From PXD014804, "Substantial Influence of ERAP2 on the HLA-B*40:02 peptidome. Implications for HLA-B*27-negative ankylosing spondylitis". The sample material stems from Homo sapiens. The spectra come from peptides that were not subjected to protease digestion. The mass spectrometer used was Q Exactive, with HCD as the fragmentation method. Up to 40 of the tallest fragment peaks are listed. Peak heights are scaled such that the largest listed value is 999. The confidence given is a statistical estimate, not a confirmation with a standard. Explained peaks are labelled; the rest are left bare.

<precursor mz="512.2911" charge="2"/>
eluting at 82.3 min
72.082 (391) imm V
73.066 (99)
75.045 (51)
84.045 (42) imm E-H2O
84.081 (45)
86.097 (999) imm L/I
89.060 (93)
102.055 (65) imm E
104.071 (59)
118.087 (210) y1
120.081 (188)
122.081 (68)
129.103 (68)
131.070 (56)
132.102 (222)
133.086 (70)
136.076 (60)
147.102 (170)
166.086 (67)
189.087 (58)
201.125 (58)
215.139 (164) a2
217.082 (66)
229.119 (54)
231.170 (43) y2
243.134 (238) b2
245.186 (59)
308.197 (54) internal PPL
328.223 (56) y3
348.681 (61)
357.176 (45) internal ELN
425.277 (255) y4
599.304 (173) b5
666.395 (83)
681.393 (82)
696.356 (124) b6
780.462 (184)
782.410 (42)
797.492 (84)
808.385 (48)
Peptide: IELNEPPLV
Estimated probability: 99%
Modified residues: none
Formula: C47H78N10O15
Explained intensity: 57%
Protein match: Proteasome subunit beta type-6 (PSMB6, P28072)
Organism: Homo sapiens
Precursor neutral mass: 1022.568 Da
Order not shown by the fragments: I1-E2, L3-E5